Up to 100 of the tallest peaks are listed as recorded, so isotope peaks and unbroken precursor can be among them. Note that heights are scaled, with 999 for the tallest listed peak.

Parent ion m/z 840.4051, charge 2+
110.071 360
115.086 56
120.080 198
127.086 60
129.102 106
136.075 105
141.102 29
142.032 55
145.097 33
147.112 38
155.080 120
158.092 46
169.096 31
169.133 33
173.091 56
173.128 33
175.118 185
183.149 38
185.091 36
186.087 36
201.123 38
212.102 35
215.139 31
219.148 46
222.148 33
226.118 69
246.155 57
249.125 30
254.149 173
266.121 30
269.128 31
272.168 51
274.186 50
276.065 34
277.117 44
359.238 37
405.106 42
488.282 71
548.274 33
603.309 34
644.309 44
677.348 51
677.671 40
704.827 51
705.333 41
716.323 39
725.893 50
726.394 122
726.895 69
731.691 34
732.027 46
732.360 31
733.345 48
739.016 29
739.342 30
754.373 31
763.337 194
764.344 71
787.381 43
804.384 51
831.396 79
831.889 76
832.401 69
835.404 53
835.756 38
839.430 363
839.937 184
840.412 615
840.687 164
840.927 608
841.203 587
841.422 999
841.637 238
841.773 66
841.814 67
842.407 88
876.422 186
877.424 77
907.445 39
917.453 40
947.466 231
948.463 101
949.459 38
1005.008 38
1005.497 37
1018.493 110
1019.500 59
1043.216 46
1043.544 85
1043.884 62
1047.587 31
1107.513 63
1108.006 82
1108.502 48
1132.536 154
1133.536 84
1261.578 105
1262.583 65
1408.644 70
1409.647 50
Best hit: ATVFENAAIC[+57.0215]DEIAR
How sure: 0.99
Matched intensity: 32%
Observed mass: 1678.796 Da
Residues the ladder does not order: A1-T2
Peak labels: 120.080 F immonium; 145.097 a2; 155.080 b2-H2O; 158.092 y1-NH3; 173.091 b2; 173.128 int TV-CO; 175.118 y1; 186.087 int NA; 201.123 int TV; 246.155 y2; 254.149 b3-H2O; 276.065 int C[+57.0215]D; 277.117 int FE; 359.238 y3; 405.106 int C[+57.0215]DE; 488.282 y4; 548.274 b5; 603.309 y5; 644.309 b6-H2O; 704.827 y12^2+; 705.333 y12^2+ isotope; 716.323 b7-NH3; 733.345 b7; 763.337 y6; 764.344 y6 isotope; 804.384 b8; 831.396 precursor-H2O^2+; 876.422 y7; 877.424 y7 isotope; 947.466 y8; 948.463 y8 isotope; 949.459 y8 2nd isotope; 1018.493 y9; 1019.500 y9 isotope; 1132.536 y10; 1133.536 y10 isotope; 1261.578 y11; 1262.583 y11 isotope; 1408.644 y12; 1409.647 y12 isotope

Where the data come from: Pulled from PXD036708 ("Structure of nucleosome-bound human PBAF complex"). The sample was sourced from Homo sapiens. Sample conditions: strain: Expi293F; material: purified recombinant PBAF complex bound to acetylated nucleosome; treatment: DSS cross-linking with ADP-BeF3. For digestion, trypsin was used. Recorded with HCD fragmentation (instrument: Q Exactive).